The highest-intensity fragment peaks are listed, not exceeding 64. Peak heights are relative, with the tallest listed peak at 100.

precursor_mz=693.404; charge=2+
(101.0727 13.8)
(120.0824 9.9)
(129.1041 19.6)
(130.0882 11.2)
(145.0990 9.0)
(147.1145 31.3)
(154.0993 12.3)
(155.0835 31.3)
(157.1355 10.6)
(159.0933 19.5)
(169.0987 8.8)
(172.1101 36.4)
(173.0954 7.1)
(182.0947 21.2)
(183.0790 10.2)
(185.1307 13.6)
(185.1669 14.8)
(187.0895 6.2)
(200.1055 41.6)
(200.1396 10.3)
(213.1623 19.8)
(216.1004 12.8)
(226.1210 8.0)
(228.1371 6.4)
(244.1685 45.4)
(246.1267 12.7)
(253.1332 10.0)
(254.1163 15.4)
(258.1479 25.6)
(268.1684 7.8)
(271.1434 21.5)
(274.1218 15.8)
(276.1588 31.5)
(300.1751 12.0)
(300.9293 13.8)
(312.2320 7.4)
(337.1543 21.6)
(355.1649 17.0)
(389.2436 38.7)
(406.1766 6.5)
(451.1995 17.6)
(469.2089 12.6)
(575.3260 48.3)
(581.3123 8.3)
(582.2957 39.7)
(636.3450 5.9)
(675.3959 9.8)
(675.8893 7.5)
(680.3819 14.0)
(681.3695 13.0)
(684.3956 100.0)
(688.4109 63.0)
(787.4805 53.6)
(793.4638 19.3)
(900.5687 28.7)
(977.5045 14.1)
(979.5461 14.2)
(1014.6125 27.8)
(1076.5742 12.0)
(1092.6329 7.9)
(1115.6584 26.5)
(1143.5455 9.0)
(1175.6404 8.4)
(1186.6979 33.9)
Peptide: QAATNLVLWLEK - 0.99
Chemical formula: C64H104N16O18 | Monoisotopic mass: 1384.7715 Da | Matched intensity: 74% | Measured neutral mass: 1384.793 Da | Stretches of unproven order: Q1-A2
Explained peaks:
(101.0727 13.8) a(1)
(120.0824 9.9) unassigned
(129.1041 19.6) y(1)-H2O
(130.0882 11.2) y(1)-NH3
(145.0990 9.0) internal-AT-CO
(147.1145 31.3) y(1)
(154.0993 12.3) unassigned
(155.0835 31.3) internal-AT-H2O
(157.1355 10.6) unassigned
(159.0933 19.5) W immonium
(169.0987 8.8) unassigned
(172.1101 36.4) a(2)
(173.0954 7.1) internal-AT
(182.0947 21.2) b(2)-H2O
(183.0790 10.2) b(2)-NH3
(185.1307 13.6) unassigned
(185.1669 14.8) unassigned
(187.0895 6.2) unassigned
(200.1055 41.6) b(2)
(200.1396 10.3) unassigned
(213.1623 19.8) unassigned
(216.1004 12.8) internal-TN
(226.1210 8.0) unassigned
(228.1371 6.4) internal-NL
(244.1685 45.4) unassigned
(246.1267 12.7) unassigned
(253.1332 10.0) b(3)-H2O
(254.1163 15.4) b(3)-NH3
(258.1479 25.6) y(2)-H2O
(268.1684 7.8) unassigned
(271.1434 21.5) b(3)
(274.1218 15.8) unassigned
(276.1588 31.5) y(2)
(300.1751 12.0) internal-LW
(300.9293 13.8) unassigned
(312.2320 7.4) unassigned
(337.1543 21.6) unassigned
(355.1649 17.0) b(4)-NH3
(389.2436 38.7) y(3)
(406.1766 6.5) unassigned
(451.1995 17.6) unassigned
(469.2089 12.6) b(5)-NH3
(575.3260 48.3) y(4)
(581.3123 8.3) b(6)-H2O
(582.2957 39.7) b(6)-NH3
(636.3450 5.9) unassigned
(675.3959 9.8) unassigned
(675.8893 7.5) unassigned
(680.3819 14.0) b(7)-H2O
(681.3695 13.0) b(7)-NH3
(684.3956 100.0) precursor-H2O++
(688.4109 63.0) y(5)
(787.4805 53.6) y(6)
(793.4638 19.3) b(8)-H2O
(900.5687 28.7) y(7)
(977.5045 14.1) unassigned
(979.5461 14.2) b(9)-H2O
(1014.6125 27.8) y(8)
(1076.5742 12.0) unassigned
(1092.6329 7.9) b(10)-H2O
(1115.6584 26.5) y(9)
(1143.5455 9.0) unassigned
(1175.6404 8.4) unassigned
(1186.6979 33.9) y(10)
Probably mixed in: LVVVDALSFEAPK/2 at m/z 694.40, with b(2) 213.1623; y(2) 244.1685; b(3) 312.2320; y(9) 977.5045; y(10) 1076.5742; y(11) 1175.6404

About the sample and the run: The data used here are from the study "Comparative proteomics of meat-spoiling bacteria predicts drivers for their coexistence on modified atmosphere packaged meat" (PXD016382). Experimental condition: material: bacterial cells; medium: meat simulation medium; time: exponential growth phase. Digestion was done with trypsin. Measured on Q Exactive HF-X (HCD).